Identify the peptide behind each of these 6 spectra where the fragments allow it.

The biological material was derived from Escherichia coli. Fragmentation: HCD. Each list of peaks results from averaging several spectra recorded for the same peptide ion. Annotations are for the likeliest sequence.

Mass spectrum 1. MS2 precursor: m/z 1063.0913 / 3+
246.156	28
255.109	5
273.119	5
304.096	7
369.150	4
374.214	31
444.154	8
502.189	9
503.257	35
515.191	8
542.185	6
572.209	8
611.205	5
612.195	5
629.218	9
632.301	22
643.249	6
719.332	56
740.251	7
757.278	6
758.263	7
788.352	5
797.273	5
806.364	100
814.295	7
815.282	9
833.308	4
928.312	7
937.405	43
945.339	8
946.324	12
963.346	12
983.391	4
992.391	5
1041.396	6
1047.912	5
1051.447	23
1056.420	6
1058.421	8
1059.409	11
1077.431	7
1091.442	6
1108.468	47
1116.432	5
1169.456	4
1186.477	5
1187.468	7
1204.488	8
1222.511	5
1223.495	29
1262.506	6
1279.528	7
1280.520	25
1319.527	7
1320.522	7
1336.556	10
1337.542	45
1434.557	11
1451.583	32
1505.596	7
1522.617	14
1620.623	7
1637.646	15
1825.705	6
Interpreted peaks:
mz,ion
246.156,y2
374.214,y3
503.257,y4
632.301,y5
719.332,y6
806.364,y7
937.405,y8
1051.447,y9
1108.468,y10
1223.495,y11
1280.520,y12
1337.542,y13
1451.583,y14
1522.617,y15
1637.646,y16
1825.705,y18
992.391,y20(2+)
1056.420,y22(2+)
273.119,b3
502.189,b5
963.346,b10
1204.488,b13
788.352,y7-H2O
1091.442,y10-NH3
1262.506,y12-H2O
1319.527,y13-H2O
1320.522,y13-NH3
1434.557,y14-NH3
1505.596,y15-NH3
1620.623,y16-NH3
983.391,y20-H2O(2+)
1047.912,y22-NH3(2+)
255.109,b3-H2O
369.150,b4-H2O
542.185,b6-NH3
629.218,b7-NH3
757.278,b8-H2O
758.263,b8-NH3
814.295,b9-H2O
815.282,b9-NH3
945.339,b10-H2O
946.324,b10-NH3
1058.421,b11-H2O
1059.409,b11-NH3
1116.432,b12-NH3
1186.477,b13-H2O
1187.468,b13-NH3
304.096,internal GMD
Peptide call: NASNDGSEGMLGAGTGMDANGGN(+0.98)GNMSSEEQAR (confidence 98%)
Molecular formula: C119H191N41O56S3; Calculated monoisotopic mass: 3186.2520 Da; Cleavages seen: 21 of 32; Residues the ladder does not order: N1-S3, N4-D5, G6-M10, G12-A13, G14-T15, G16-M17, A32-R33

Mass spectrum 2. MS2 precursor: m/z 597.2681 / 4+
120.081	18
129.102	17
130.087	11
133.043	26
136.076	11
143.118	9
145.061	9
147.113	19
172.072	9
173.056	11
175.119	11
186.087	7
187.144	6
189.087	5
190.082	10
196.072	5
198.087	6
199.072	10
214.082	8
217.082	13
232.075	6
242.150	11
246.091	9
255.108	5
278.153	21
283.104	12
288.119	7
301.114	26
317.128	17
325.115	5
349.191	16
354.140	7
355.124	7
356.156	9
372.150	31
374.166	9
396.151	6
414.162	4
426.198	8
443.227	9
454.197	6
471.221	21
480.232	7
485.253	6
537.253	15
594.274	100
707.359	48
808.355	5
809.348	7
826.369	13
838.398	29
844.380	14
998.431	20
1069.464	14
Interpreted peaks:
mz,ion
147.113,y1
278.153,y2
349.191,y3
480.232,y4
537.253,y5
594.274,y6
707.359,y7
838.398,y8
998.431,y9
1069.464,y10
173.056,b2
301.114,b3
372.150,b4
471.221,b5
844.380,b9
129.102,y1-H2O
130.087,y1-NH3
283.104,b3-H2O
354.140,b4-H2O
355.124,b4-NH3
454.197,b5-NH3
826.369,b9-H2O
145.061,a2
443.227,a5
186.087,internal GQ
189.087,internal SE-CO
199.072,internal SE-H2O
217.082,internal SE
232.075,internal AC(+57.02)
246.091,internal GGM
288.119,internal SEA
317.128,internal GGMA
374.166,internal GTNT
133.043,imm. C(cam)
Peptide call: N(+0.98)GQAVGTNTIGSSEAC(+57.02)MLGGMAMK (confidence 99%)
Molecular formula: C94H160N28O36S4; Calculated monoisotopic mass: 2385.0433 Da; Cleavages seen: 15 of 23; Residues the ladder does not order: N1-G2, G6-T9, I10-E14

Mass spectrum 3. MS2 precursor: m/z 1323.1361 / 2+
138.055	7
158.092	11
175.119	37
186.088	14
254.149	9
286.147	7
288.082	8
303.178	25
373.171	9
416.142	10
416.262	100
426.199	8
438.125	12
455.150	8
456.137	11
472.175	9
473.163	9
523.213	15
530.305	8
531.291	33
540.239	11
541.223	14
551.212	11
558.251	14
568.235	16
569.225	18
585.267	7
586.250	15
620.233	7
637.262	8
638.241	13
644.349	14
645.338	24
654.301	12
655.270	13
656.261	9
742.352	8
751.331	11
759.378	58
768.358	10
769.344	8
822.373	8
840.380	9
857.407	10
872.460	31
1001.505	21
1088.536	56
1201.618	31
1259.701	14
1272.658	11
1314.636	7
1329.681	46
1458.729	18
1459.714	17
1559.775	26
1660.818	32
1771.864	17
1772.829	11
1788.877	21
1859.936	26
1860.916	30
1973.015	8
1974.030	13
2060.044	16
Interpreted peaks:
mz,ion
175.119,y1
303.178,y2
416.262,y3
531.291,y4
645.338,y5
759.378,y6
872.460,y7
1001.505,y8
1088.536,y9
1201.618,y10
1272.658,y11
1329.681,y12
1458.729,y13
1559.775,y14
1660.818,y15
1788.877,y16
1859.936,y17
1973.015,y18
2060.044,y19
186.088,b2
416.142,b4
473.163,b5
586.250,b6
857.407,b9
286.147,y2-NH3
742.352,y6-NH3
1771.864,y16-NH3
455.150,b5-H2O
456.137,b5-NH3
568.235,b6-H2O
569.225,b6-NH3
655.270,b7-H2O
656.261,b7-NH3
768.358,b8-H2O
769.344,b8-NH3
840.380,b9-NH3
158.092,a2
558.251,a6
1314.636,precursor-NH3(2+)
288.082,internal N(+0.98)DG
373.171,internal DGIS
1459.714,y13 M+1
1860.916,y17 M+1
1974.030,y18 M+1
Peptide call: NAN(+0.98)DGISLAQTTEGALSEINNN(+0.98)LQR (confidence 70%); NAN(+0.98)DGISLAQTTEGALSEIN(+0.98)NNLQR (confidence 15%); NAN(+0.98)DGISLAQTTEGALSEINN(+0.98)NLQR (confidence 10%)

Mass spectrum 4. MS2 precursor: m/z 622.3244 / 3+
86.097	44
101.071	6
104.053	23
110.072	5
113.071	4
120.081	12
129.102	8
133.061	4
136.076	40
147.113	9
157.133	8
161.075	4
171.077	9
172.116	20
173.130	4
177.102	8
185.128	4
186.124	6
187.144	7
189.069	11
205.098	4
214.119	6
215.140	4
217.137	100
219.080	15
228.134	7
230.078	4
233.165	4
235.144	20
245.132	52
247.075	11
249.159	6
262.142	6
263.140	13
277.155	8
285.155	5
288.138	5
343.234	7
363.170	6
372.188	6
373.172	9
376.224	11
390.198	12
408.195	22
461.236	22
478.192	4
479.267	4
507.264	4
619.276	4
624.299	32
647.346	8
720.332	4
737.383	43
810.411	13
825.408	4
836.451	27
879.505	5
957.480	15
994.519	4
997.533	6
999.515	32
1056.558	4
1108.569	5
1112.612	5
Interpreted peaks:
mz,ion
147.113,y1
343.234,y3
879.505,y8
994.519,y9
1108.569,y10
247.075,b2
810.411,b15(2+)
129.102,y1-H2O
219.080,a2
86.097,imm. L/I
101.071,imm. Q
104.053,imm. M
110.072,imm. H
Peptide call: N(+0.98)MINVALNN(+0.98)GTLQHPVK (confidence 70%); NMIN(+0.98)VALNN(+0.98)GTLQHPVK (confidence 10%)

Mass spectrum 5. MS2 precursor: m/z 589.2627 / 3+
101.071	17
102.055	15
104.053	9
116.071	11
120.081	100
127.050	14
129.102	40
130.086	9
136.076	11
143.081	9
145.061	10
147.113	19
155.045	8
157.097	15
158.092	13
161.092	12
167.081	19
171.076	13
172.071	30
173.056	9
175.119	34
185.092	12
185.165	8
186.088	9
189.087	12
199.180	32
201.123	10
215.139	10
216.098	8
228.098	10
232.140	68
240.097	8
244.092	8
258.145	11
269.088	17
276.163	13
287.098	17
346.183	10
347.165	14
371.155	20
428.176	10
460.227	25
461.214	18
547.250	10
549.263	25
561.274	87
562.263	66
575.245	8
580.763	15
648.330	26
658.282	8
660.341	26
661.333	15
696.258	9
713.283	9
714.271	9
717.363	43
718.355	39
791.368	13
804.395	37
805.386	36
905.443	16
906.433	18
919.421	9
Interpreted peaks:
mz,ion
175.119,y1
232.140,y2
346.183,y3
460.227,y4
561.274,y5
660.341,y6
717.363,y7
804.395,y8
905.443,y9
173.056,b2
287.098,b3
714.271,b8
158.092,y1-NH3
155.045,b2-H2O
269.088,b3-H2O
696.258,b8-H2O
145.061,a2
129.102,internal GV-CO
157.097,internal GV
161.092,internal TS-CO
167.081,internal PS-H2O
171.076,internal TS-H2O
172.071,internal GN
185.092,internal PS
189.087,internal TS
201.123,internal VT
216.098,internal TN
244.092,internal GEG
258.145,internal GVT
371.155,internal PSGE
428.176,internal PSGEG
575.245,internal PSGEGF
102.055,imm. E
120.081,imm. F
661.333,y6 M+1
718.355,y7 M+1
805.386,y8 M+1
906.433,y9 M+1
Peptide call: N(+0.98)GNPSGEGFTSGVTNNGR (confidence 85%); NGN(+0.98)PSGEGFTSGVTNNGR (confidence 10%)
Molecular formula: C70H108N24O30; Calculated monoisotopic mass: 1764.7663 Da; Cleavages seen: 12 of 17; Residues the ladder does not order: N1-G2, P4-G8

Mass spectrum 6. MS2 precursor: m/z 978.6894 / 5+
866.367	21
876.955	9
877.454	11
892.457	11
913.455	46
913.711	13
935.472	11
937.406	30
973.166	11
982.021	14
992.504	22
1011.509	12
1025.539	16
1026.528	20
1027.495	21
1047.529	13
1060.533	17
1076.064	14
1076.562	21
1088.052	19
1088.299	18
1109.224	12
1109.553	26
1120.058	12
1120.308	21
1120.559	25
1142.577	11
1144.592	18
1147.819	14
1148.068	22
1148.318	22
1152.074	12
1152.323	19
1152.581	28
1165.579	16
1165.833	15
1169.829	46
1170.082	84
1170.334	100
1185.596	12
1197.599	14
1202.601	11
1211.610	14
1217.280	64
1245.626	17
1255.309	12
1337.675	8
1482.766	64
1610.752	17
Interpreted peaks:
mz,ion
876.955,y15(2+)
982.021,y17(2+)
1025.539,y18(2+)
1076.064,y19(2+)
1144.592,y20(2+)
1245.626,y22(2+)
1109.224,y29(3+)
1217.280,y33(3+)
877.454,y15(2+) M+1
1076.562,y19(2+) M+1
1109.553,y29(3+) M+1
Peptide call: NVAQEYLN(+0.98)GHIPGAVFFDIEALSDHTSPLPHMLPRPETFAVAMR (confidence 55%)